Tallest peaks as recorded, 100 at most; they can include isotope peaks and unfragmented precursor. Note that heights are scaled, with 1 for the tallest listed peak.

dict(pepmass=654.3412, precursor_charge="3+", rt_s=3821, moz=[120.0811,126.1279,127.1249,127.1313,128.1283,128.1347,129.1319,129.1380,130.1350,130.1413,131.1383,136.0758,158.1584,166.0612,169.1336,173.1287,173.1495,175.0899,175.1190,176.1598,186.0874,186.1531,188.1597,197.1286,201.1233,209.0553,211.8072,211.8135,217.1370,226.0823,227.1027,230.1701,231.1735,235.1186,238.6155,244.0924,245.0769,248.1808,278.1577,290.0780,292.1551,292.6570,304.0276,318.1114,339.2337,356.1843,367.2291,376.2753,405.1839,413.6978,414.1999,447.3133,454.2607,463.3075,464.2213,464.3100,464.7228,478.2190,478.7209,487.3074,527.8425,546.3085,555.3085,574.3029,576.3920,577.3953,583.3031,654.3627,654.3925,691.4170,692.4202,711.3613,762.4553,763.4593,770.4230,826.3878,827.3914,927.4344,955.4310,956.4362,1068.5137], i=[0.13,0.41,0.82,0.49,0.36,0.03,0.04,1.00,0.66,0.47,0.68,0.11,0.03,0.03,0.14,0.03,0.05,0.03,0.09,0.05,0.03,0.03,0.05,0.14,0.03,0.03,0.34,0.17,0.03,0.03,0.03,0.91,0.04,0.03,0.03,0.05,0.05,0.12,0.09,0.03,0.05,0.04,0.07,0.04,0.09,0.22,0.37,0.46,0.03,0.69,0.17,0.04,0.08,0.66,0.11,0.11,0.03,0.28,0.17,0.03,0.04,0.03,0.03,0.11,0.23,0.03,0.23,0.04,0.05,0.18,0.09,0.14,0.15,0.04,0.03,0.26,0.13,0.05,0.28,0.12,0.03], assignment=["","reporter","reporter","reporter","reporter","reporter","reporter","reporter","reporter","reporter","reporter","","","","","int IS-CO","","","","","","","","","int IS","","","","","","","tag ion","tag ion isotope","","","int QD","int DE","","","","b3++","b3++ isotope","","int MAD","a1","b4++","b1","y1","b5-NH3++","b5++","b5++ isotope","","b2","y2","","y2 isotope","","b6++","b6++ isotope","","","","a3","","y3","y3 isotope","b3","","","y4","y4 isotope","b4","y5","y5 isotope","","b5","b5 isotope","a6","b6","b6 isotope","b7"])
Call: [TMT6plex]-HSEQDELMADISK[TMT6plex] (confidence 0.99)
Modified residues: a TMT 6/10/11-plex tag on the N-terminus and a TMT 6/10/11-plex tag on K13; Molecular formula: C77[13C]8H139N19[15N]2O29S; Calculated mass: 1959.9977 Da; Protein: Melanoma inhibitory activity protein 2 (Mia2, Q91ZV0); Position in protein: 756-768

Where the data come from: This sample is of Mus musculus origin. Sample details: material: liver. Proteolytic enzyme: trypsin. Run on Q Exactive HF.